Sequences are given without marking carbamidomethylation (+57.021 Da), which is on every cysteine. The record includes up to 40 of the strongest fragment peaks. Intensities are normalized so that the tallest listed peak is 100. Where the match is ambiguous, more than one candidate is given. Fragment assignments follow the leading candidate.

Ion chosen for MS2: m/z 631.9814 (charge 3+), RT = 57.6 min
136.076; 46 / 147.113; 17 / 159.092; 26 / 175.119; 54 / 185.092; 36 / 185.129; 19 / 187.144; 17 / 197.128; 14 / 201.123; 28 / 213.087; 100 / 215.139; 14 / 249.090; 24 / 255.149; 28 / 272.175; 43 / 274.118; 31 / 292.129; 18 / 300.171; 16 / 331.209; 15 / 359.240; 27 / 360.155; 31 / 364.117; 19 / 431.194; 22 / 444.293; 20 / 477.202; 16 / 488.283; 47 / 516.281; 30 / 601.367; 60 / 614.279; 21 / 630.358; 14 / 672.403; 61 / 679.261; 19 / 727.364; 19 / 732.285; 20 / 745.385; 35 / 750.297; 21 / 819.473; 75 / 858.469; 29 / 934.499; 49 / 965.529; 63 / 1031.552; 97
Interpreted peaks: y1 (175.119), y3 (359.240), y4 (488.283), y5 (601.367), y6 (672.403), y7 (819.473), y8 (934.499), y9 (1031.552), y9²⁺ (516.281), b2 (249.090), b3 (364.117), b4 (477.202), b6 (679.261), b7 (750.297), b2-CH4SO (185.092), b7-H2O (732.285), internal-AL (185.129), internal-LS (201.123), internal-PD (213.087), internal-PDF (360.155), internal-PDFA (431.194)
What it could be: {"M(ox)TDLSDALPDFAIEAIR": "99%"}
Mods: oxidation on M1 | Calculated mass: 1892.9190 Da | Mass error: +1.8 ppm | Backbone bonds with an ion: 13 of 16 | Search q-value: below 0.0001 | Organism: Aliivibrio salmonicida | Measured neutral mass: 1892.922 Da

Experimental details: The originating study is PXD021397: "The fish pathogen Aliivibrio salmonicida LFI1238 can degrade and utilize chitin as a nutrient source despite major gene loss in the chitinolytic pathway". Species: Aliivibrio salmonicida LFI1238. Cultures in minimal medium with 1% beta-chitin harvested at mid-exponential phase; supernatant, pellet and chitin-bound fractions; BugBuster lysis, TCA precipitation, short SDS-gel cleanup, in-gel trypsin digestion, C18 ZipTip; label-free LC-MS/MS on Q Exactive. Experimental condition: strain: LFI1238; medium: minimal medium with 1% beta-chitin as sole carbon source; time: mid-exponential phase. The protease used was trypsin. Acquisition: HCD on Q Exactive.